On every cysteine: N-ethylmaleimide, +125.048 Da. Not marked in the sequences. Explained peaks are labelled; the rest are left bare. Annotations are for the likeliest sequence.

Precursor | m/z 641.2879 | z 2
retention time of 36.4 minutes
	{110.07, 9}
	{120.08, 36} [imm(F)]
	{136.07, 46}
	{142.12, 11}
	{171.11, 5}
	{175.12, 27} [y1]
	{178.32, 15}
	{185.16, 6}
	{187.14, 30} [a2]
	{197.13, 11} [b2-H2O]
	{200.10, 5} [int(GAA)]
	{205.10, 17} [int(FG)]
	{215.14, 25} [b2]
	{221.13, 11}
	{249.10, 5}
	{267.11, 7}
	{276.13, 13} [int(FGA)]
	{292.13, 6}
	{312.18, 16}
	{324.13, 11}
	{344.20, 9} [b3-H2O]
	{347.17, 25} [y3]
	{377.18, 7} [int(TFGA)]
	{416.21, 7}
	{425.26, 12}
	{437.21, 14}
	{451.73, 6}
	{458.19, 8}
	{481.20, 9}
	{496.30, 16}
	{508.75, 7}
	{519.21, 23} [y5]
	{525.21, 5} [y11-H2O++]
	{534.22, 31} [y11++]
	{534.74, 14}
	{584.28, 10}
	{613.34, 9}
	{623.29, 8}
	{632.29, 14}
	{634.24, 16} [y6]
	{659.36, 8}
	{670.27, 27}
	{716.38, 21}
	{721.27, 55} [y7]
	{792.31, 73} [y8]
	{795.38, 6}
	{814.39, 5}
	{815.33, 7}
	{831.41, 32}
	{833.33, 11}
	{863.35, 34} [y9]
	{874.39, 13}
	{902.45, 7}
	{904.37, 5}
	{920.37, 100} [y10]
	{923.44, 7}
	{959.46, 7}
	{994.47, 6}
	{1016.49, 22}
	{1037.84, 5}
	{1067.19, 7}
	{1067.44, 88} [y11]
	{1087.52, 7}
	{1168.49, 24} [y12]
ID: ITFGAASDGDGDR (almost certain, 99%)
Calculated monoisotopic mass: 1280.5633 Da
Precursor error: -1.6 ppm
Share of listed intensity explained: 57%
Bonds covered: 10 of 12
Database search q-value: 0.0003
Stretches of unproven order: G9-D10, G11-D12

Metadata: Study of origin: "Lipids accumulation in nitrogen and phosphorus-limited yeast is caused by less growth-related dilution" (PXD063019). Species in the dataset: Yarrowia lipolytica and Rhodotorula toruloides. Sample conditions: strain: IFO0880; material: cells; method: label-free data-dependent acquisition, Orbitrap Fusion Lumos. Enzyme: trypsin. Fragmentation used: HCD.